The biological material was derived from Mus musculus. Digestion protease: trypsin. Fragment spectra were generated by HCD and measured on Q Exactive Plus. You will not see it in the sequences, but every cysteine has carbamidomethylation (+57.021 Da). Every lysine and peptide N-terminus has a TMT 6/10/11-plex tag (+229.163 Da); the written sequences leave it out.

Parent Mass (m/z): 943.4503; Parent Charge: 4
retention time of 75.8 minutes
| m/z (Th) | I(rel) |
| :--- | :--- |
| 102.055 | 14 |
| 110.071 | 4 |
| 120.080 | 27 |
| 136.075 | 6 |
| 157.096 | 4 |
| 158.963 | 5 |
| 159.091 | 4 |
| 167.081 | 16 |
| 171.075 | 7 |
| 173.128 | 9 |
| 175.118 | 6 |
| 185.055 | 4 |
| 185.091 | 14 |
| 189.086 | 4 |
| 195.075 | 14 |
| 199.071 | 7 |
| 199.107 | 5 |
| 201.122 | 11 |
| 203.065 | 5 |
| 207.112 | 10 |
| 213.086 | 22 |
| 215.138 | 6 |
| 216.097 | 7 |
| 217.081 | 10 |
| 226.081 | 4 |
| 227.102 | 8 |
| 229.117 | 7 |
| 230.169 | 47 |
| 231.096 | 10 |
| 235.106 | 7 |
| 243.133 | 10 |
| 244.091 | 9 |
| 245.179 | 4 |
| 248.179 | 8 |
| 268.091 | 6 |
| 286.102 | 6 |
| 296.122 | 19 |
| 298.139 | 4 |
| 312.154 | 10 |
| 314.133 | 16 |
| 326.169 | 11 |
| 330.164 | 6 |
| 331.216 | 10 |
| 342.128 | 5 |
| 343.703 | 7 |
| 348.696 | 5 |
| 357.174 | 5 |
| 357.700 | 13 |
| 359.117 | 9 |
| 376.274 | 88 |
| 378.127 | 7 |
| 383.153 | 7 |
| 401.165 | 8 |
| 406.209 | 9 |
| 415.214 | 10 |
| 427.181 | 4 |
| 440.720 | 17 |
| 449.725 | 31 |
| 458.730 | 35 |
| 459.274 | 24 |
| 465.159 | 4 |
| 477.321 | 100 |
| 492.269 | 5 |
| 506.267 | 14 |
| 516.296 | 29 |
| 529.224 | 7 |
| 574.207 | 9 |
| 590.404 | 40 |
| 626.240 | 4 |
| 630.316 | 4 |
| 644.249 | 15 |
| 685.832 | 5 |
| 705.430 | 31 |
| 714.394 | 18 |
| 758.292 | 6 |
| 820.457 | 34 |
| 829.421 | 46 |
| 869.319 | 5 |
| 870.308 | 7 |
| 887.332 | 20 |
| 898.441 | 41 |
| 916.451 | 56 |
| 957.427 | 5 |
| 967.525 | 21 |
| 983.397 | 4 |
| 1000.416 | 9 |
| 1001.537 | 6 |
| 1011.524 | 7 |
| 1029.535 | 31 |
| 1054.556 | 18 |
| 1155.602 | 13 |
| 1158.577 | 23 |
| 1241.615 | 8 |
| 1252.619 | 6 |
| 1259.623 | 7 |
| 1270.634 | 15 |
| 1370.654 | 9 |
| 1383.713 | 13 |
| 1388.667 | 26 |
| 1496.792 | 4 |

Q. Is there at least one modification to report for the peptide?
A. No.

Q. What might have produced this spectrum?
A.
1) TQGPTDSLETEPSESQDNEILDTSFDDLTK [0.99]

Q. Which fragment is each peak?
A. 102.06 -> Imm-E | 120.08 -> Imm-F | 157.10 -> int PS-CO | 167.08 -> int PS-H2O | 171.08 -> int TS-H2O | 173.13 -> int SL-CO | 185.06 -> int DS-H2O | 185.09 -> int PS | 189.09 -> int TS | 199.07 -> int TD-H2O | 199.11 -> int PT | 201.12 -> int SL | 203.07 -> int DS | 207.11 -> int SF-CO | 213.09 -> int ET-H2O | 215.14 -> int LT | 216.10 -> int SQ | 217.08 -> int TD | 227.10 -> int EP | 229.12 -> int LD | 230.17 -> whole tag | 231.10 -> int ET | 235.11 -> int SF | 243.13 -> int LE | 244.09 -> int QD | 296.12 -> int PTD-H2O | 312.15 -> int SLE-H2O | 314.13 -> int PTD | 330.16 -> int SLE | 331.22 -> b1 | 357.17 -> int NEI | 359.12 -> int DNE | 376.27 -> y1 | 378.13 -> int FDD | 401.17 -> int PTDS | 459.27 -> b2 | 465.16 -> int SFDD | 477.32 -> y2 | 516.30 -> b3 | 529.22 -> int PSESQ | 590.40 -> y3 | 644.25 -> int PSESQD | 705.43 -> y4 | 714.39 -> b5 | 820.46 -> y5 | 829.42 -> b6 | 898.44 -> b7-H2O | 916.45 -> b7 | 967.53 -> y6 | 1001.54 -> a8 | 1011.52 -> b8-H2O | 1029.54 -> b8 | 1054.56 -> y7 | 1155.60 -> y8 | 1158.58 -> b9 | 1241.62 -> b10-H2O | 1252.62 -> y9-H2O | 1259.62 -> b10 | 1270.63 -> y9 | 1370.65 -> b11-H2O | 1383.71 -> y10 | 1388.67 -> b11 | 1496.79 -> y11